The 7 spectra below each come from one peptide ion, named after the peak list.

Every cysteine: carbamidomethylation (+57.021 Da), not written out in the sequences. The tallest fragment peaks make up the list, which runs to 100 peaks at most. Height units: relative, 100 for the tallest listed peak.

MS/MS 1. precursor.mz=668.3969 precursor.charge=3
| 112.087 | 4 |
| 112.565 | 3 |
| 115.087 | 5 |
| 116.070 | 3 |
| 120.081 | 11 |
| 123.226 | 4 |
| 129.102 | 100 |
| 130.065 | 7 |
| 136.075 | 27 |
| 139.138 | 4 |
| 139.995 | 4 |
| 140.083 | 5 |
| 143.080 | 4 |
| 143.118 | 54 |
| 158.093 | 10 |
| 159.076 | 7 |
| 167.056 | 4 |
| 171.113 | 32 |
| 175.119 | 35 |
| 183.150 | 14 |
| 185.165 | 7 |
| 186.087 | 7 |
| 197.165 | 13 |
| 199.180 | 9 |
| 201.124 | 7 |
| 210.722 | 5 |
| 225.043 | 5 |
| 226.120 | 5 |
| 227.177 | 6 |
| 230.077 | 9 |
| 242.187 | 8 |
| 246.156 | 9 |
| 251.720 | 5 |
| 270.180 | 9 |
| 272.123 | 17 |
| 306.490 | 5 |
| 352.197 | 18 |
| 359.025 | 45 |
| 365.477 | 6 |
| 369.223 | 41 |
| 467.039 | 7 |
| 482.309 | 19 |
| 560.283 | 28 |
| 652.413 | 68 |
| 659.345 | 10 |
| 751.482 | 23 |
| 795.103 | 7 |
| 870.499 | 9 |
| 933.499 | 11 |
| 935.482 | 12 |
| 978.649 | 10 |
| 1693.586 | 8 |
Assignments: 175.119 [y1 +R] | 369.223 [y3 +PP] | 482.309 [y4 +L] | 652.413 [y6 +GL] | 751.482 [y7 +V] | 242.187 [b2 +KL] | 158.093 [y1-NH3] | 352.197 [y3-NH3] | 270.180 [internal-VGL] | 112.087 [imm. R-NH3]
Peptide candidates: {"KLDQVRPISSQVGLLPPR": "90%"}
Modified residues: none
Formula: C89H155N27O25
Cleavages seen: 6 of 17
Precursor neutral mass: 2002.169 Da

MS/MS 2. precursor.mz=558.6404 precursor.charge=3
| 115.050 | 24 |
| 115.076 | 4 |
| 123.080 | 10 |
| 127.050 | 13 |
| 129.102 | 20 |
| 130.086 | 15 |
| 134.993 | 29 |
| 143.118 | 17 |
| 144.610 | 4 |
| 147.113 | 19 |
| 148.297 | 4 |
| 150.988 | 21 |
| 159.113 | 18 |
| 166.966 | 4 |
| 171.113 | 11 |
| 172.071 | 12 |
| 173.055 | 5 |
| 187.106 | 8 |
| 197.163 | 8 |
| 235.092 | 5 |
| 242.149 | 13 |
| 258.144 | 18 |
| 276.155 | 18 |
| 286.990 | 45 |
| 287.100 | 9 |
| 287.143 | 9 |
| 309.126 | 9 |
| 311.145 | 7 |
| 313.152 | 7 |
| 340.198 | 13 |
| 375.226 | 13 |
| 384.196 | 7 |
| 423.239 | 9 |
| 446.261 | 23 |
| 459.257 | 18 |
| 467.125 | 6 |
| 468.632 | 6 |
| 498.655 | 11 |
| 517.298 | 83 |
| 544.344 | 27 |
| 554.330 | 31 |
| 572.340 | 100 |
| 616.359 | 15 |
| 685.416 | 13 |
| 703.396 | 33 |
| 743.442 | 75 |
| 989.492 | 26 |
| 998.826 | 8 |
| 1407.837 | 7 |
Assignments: 147.113 [y1 +K] | 276.155 [y2 +E] | 375.226 [y3 +V] | 446.261 [y4 +A] | 517.298 [y5 +A] | 703.396 [y7 +SV] | 989.492 [y11] | 459.257 [b5] | 572.340 [b6 +I] | 129.102 [y1-H2O] | 130.086 [y1-NH3] | 258.144 [y2-H2O] | 340.198 [b4-H2O] | 554.330 [b6-H2O] | 544.344 [a6] | 115.050 [internal-GG] | 143.118 [internal-IG-CO] | 171.113 [internal-IG] | 172.071 [internal-GGG] | 173.055 [internal-GD] | 242.149 [internal-VAA] | 287.100 [internal-GGGD]
Peptide candidates: {"KGATTIIGGGDSVAAVEK": "99%"}
Modified residues: none
Formula: C71H124N20O26
Cleavages seen: 9 of 17
Precursor neutral mass: 1672.899 Da

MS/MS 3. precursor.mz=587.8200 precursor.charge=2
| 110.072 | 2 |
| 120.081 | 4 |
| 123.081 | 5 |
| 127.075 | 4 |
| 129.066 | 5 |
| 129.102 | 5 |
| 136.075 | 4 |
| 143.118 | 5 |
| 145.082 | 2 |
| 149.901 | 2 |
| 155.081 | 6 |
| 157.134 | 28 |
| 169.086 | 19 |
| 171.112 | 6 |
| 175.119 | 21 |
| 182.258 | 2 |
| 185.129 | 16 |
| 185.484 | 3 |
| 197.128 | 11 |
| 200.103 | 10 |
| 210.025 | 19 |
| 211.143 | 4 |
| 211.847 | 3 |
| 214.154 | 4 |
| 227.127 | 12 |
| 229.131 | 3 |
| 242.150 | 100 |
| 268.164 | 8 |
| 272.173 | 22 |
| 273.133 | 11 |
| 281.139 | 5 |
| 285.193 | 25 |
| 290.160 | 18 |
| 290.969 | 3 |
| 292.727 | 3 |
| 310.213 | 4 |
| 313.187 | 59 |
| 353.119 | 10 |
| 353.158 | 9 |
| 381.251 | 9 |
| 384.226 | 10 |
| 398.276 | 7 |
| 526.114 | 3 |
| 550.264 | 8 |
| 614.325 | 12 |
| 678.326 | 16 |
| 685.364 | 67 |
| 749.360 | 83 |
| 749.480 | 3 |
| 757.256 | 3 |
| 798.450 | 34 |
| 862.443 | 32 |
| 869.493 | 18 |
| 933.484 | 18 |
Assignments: 175.119 [y1 +R] | 550.264 [y4 +VM[Oxidation]E] | 678.326 [y5 +Q] | 749.360 [y6 +A] | 862.443 [y7 +I] | 933.484 [y8 +A] | 129.066 [b2 +AG] | 242.150 [b3 +L] | 313.187 [b4 +A] | 614.325 [y5-CH4SO] | 685.364 [y6-CH4SO] | 798.450 [y7-CH4SO] | 214.154 [a3] | 285.193 [a4] | 143.118 [internal-GL-CO] | 157.134 [internal-LA-CO] | 171.112 [internal-GL] | 185.129 [internal-LA] | 200.103 [internal-AQ] | 384.226 [internal-AIAQ]
Peptide candidates: {"AGLAIAQVM[Oxidation]ER": "90%"}
Modified residues: oxidation on M9
Formula: C49H87N15O16S
Cleavages seen: 7 of 10
Precursor neutral mass: 1173.625 Da

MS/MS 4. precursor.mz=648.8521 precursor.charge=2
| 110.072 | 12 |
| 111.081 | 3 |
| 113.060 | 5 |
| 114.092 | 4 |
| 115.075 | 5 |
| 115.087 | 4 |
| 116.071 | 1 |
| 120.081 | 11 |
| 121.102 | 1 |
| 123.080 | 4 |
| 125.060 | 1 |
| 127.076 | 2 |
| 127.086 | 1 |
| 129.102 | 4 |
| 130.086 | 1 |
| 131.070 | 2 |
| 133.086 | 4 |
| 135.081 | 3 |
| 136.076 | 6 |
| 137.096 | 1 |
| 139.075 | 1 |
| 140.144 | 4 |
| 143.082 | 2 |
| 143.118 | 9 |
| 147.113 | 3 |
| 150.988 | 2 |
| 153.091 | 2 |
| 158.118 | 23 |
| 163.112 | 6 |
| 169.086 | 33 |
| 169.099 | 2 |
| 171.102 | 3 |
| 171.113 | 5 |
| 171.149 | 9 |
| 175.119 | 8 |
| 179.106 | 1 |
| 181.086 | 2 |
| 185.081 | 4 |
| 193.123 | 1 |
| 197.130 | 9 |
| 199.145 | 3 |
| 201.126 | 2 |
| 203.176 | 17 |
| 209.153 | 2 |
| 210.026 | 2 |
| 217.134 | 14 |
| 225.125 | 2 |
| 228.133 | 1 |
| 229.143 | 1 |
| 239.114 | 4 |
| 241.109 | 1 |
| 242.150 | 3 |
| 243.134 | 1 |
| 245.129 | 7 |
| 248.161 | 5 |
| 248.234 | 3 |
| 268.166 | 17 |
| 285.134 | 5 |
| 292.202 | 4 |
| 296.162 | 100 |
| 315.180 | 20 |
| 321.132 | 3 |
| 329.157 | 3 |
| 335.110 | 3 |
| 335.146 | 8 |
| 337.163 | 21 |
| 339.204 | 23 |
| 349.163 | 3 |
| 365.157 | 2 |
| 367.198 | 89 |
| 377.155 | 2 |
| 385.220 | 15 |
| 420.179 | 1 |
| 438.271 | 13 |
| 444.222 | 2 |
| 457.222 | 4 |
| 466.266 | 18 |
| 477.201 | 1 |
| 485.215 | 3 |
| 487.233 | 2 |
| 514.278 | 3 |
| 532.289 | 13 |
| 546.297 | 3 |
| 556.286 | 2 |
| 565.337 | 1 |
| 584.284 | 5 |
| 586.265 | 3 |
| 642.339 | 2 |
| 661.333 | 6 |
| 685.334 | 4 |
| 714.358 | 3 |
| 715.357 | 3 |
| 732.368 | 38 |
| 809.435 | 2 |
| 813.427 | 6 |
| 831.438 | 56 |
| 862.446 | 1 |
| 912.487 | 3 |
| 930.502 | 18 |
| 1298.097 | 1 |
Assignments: 147.113 [y1 +K] | 248.161 [y2 +T] | 385.220 [y3 +H] | 532.289 [y4 +F] | 661.333 [y5 +E] | 732.368 [y6 +A] | 831.438 [y7 +V] | 930.502 [y8 +V] | 225.125 [b2 +[Gln->pyro-Glu]-QL] | 296.162 [b3 +A] | 367.198 [b4 +A] | 466.266 [b5 +V] | 565.337 [b6 +V] | 912.487 [b9 +AEF] | 129.102 [y1-H2O] | 130.086 [y1-NH3] | 514.278 [y4-H2O] | 714.358 [y6-H2O] | 813.427 [y7-H2O] | 197.130 [a2] | 268.166 [a3] | 339.204 [a4] | 438.271 [a5] | 115.087 [internal-AA-CO] | 143.082 [internal-AA] | 143.118 [internal-AV-CO] | 171.113 [internal-AV] | 171.149 [internal-VV-CO] | 199.145 [internal-VV] | 239.114 [internal-HT] | 242.150 [internal-AAV] | 285.134 [internal-FH] | 485.215 [internal-AEFH] | 110.072 [imm. H] | 120.081 [imm. F]
Peptide candidates: {"[Gln->pyro-Glu]-QLAAVVAEFHTK": "99%"}
Modified residues: cyclisation to pyroglutamate on the N-terminus
Formula: C60H93N15O17
Cleavages seen: 10 of 11
Precursor neutral mass: 1295.690 Da

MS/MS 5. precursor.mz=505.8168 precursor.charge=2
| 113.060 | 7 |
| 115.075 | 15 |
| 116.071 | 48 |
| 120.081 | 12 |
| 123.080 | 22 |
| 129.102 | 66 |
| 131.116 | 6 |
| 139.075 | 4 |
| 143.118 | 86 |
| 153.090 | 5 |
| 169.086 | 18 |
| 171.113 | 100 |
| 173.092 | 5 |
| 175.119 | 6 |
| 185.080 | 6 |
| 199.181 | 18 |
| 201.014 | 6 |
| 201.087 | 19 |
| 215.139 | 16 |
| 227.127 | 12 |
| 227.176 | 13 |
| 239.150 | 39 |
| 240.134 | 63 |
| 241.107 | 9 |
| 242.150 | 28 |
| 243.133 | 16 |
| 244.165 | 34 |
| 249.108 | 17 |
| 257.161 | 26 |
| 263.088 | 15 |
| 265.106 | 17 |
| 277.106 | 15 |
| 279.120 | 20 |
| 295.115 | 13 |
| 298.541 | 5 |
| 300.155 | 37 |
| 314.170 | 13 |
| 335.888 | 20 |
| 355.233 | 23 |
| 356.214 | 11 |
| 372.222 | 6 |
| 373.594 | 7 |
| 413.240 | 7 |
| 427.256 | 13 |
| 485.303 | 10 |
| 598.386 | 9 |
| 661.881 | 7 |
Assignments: 116.071 [y1 +P] | 244.165 [y2 +K] | 372.222 [y3 +Q] | 485.303 [y4 +I] | 598.386 [y5 +L] | 171.113 [b2 +VA] | 300.155 [b3 +E] | 413.240 [b4 +L] | 143.118 [a2] | 314.170 [internal-AEL] | 355.233 [internal-LIQ] | 427.256 [internal-AELL]
Peptide candidates: {"VAELLIQKP": "99%"}
Modified residues: none
Formula: C47H83N11O13
Cleavages seen: 7 of 8
Precursor neutral mass: 1009.619 Da

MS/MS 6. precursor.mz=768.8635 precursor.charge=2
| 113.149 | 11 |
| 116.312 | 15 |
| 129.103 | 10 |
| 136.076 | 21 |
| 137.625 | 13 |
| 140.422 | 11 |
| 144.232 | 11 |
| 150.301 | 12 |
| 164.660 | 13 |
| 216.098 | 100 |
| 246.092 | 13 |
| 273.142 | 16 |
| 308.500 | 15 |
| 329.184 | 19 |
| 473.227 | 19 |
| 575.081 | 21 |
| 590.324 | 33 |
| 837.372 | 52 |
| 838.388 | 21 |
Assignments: 837.372 [y7] | 216.098 [b2 +SQ] | 329.184 [b3 +L] | 136.076 [imm. Y]
Peptide candidates: {"SQLEELGYRPESE": "90%"}
Modified residues: none
Formula: C65H101N17O26
Cleavages seen: 3 of 12
Precursor neutral mass: 1535.712 Da

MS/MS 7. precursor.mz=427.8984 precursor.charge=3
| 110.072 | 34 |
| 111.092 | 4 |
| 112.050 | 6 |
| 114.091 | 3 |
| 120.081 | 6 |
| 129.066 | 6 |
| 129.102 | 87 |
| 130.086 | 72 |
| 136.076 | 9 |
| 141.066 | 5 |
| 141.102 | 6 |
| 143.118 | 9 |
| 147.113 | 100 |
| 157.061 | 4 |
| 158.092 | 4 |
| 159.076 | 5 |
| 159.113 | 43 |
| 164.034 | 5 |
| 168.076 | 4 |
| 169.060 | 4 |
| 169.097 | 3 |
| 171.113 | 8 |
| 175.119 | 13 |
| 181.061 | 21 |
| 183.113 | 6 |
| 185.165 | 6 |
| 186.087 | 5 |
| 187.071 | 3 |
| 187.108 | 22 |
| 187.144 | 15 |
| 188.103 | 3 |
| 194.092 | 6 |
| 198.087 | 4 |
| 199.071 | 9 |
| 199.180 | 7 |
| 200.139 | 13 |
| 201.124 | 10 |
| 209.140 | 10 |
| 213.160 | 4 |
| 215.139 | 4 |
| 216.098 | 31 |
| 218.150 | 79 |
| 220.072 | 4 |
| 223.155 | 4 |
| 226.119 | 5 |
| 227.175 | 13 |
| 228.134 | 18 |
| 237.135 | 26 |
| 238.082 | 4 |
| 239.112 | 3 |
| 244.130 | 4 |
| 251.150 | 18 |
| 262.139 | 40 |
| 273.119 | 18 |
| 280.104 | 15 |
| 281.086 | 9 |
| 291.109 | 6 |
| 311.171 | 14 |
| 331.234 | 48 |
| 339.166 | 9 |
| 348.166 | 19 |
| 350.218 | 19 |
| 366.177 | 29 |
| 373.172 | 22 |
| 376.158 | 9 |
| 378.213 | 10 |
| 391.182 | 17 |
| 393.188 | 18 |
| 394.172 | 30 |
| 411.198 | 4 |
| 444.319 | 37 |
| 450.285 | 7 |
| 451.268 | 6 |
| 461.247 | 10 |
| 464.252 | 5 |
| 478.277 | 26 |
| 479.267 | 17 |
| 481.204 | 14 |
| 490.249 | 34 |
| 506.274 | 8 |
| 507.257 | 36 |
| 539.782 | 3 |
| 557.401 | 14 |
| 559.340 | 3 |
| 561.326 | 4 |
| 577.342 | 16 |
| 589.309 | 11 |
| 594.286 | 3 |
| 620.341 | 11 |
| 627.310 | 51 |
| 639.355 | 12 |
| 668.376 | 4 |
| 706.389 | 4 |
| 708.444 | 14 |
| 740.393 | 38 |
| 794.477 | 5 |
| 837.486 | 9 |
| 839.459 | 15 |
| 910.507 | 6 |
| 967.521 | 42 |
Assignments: 147.113 [y1 +K] | 262.139 [y2 +D] | 391.182 [y3 +E] | 490.249 [y4 +V] | 627.310 [y5 +H] | 740.393 [y6 +L] | 839.459 [y7 +V] | 967.521 [y9 +GA] | 187.108 [b2 +VS] | 129.102 [y1-H2O] | 130.086 [y1-NH3] | 244.130 [y2-H2O] | 373.172 [y3-H2O] | 539.782 [y10-NH3²⁺] | 169.097 [b2-H2O] | 159.113 [a2] | 228.134 [internal-GAV] | 273.119 [internal-SQG] | 348.166 [internal-HVE-H2O] | 350.218 [internal-VLH] | 366.177 [internal-HVE] | 481.204 [internal-HVED] | 110.072 [imm. H]
Peptide candidates: {"VSQGAVLHVEDK": "99%"}
Modified residues: none
Formula: C55H92N16O19
Cleavages seen: 9 of 11
Precursor neutral mass: 1280.673 Da

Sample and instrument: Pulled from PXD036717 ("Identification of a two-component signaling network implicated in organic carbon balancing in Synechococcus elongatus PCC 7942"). Source organism: Synechococcus elongatus PCC 7942 = FACHB-805. The study looks for two-component signaling proteins in Synechococcus elongatus PCC 7942 that may sense sugar or energy status, using a strain engineered to export sucrose (CscB-SPS). Proximity labeling with APEX2 fused to RpaA, CikB, ManS or NblS mapped the protein interactors of each factor against the parent strain without the fusion. The runs here are combined search outputs for each bait-versus-control comparison. Digestion of the proteins employed trypsin. Spectra were acquired on Q Exactive. Fragment m/z values are singly charged equivalents where a charge could be assigned, and as recorded otherwise.